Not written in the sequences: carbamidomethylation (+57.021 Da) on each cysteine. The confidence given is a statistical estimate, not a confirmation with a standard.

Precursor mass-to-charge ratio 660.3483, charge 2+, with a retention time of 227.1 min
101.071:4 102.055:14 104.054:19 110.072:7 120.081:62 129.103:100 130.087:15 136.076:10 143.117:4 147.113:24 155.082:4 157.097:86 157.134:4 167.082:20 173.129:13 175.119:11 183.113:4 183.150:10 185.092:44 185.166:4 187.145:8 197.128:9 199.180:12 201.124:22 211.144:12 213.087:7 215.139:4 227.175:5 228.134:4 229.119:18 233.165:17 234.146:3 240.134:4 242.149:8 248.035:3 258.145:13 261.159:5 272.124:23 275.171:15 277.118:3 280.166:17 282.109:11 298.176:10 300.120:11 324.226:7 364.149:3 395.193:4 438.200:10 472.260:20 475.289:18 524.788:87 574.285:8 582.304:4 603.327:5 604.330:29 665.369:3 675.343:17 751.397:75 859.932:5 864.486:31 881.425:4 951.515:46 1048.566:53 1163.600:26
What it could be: {"[Carbamyl]-LDPSIFESLQK": "99%"}
Modified residues: carbamylation on the N-terminus
Intensity explained: 81%
Backbone bonds with an ion: 9 of 10
Organism: Homo sapiens
Observed mass: 1318.682 Da
Stretches of unproven order: S8-L9
Ion assignments:
a1+	129.103
y9++	524.788
b1+	157.097
y6+	751.397
imm(F)	120.081
y9+	1048.566
y8+	951.515
int(PS)	185.092
y7+	864.486
y5+	604.330
y10+	1163.600
y1+	147.113
b2+	272.124
int(SI)	201.124
int(PS-H2O)	167.082
y4+	475.289
int(IF-CO)	233.165
int(PSI-H2O)	280.166
y1-NH3+	130.087
y2+	275.171
imm(E)	102.055
y2-NH3+	258.145
int(SI-CO)	173.129
int(DPS)	300.120
int(DPS-H2O)	282.109
b4-H2O+	438.200
int(PSI)	298.176
int(PSIFE)	574.285
int(LQ)	242.149
int(DP)	213.087
int(IF)	261.159
int(SI-H2O)	183.113
imm(Q)	101.071
y10++	582.304
int(FES)	364.149
int(FE)	277.118

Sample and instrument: Origin (species): Homo sapiens. Sample details: material: cell line; strain: TOV112D. Digestion: trypsin. Fragmentation by HCD.